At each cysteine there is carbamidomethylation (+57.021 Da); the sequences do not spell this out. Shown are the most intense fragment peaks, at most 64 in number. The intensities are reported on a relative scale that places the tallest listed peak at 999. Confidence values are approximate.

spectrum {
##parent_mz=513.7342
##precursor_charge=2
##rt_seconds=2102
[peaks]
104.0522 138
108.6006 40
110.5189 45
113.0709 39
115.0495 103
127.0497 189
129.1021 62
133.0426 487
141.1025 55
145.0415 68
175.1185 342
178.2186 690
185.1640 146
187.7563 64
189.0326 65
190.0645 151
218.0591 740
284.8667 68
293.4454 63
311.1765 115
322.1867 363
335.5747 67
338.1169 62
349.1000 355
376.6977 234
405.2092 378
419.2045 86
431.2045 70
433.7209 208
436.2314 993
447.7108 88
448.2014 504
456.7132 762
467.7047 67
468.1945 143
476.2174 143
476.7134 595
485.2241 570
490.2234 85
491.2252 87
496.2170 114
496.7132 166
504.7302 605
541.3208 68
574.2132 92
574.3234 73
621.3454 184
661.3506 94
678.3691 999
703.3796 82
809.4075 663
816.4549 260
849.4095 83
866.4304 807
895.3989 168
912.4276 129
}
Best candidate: CGMK[+114.0429]NFR [very strong, 99%]
Mods: a diglycine remnant of ubiquitin on K4
Elemental formula: C41H67N15O12S2
Monoisotopic mass: 1025.4535 Da
Mass error: +0.3 ppm
Backbone bonds with an ion: 6 of 6
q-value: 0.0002
Source protein: Ubiquitin-conjugating enzyme E2 L3 (UBE2L3, P68036)
Protein's organism: Homo sapiens
Peak identities:
175.1185  y1
322.1867  y2
436.2314  y3
678.3691  y4
809.4075  y5
405.2092  y5^2+
866.4304  y6
433.7209  y6^2+
218.0591  b2
349.1000  b3
419.2045  y3-NH3
661.3506  y4-NH3
849.4095  y6-NH3
574.2132  b4-NH3
133.0426  a1
190.0645  a2
504.7302  parent-H2O^2+
431.2045  internal-GMK[+114.0429]
104.0522  immonium M

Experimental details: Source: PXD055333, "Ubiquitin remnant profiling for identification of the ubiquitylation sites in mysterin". Organism: Homo sapiens. Sample details: strain: HEK293T; material: cells; genotype: mysterin RING finger mutant (H4014N) overexpression; extract: K-ε-GG ubiquitin remnant peptide enrichment. Proteolysis: trypsin. These are HCD spectra acquired on Orbitrap Fusion Lumos.